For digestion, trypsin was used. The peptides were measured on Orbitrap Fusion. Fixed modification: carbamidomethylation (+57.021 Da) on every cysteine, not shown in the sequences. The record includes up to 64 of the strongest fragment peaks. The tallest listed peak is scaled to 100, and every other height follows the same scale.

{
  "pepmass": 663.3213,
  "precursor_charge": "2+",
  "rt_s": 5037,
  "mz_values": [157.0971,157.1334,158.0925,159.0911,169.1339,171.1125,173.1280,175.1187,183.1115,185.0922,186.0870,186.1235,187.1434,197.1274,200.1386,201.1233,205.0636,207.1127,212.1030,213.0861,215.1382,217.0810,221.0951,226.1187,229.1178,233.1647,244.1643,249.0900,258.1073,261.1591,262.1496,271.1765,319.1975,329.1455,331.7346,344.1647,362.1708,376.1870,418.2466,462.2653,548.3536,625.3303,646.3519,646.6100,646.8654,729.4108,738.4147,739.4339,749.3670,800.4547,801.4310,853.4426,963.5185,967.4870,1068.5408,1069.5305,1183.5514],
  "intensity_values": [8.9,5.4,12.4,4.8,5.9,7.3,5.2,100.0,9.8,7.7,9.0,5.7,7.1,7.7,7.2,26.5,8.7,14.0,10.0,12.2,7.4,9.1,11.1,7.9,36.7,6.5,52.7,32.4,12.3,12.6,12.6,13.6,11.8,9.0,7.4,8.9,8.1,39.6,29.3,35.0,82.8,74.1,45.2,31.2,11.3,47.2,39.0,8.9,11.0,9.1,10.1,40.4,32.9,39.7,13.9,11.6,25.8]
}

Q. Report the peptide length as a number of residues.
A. A total of 12 residues.

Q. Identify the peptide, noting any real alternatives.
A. AADTNDLYSLSR (near certain, 99%)

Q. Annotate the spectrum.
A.
ion	m/z
y1-NH3	158.0925
y1	175.1187
b3	258.1073
y2	262.1496
y4	462.2653
y5	625.3303
y6	738.4147
y7	853.4426
y8	967.4870
y9	1068.5408
y10	1183.5514

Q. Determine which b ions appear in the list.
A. b3.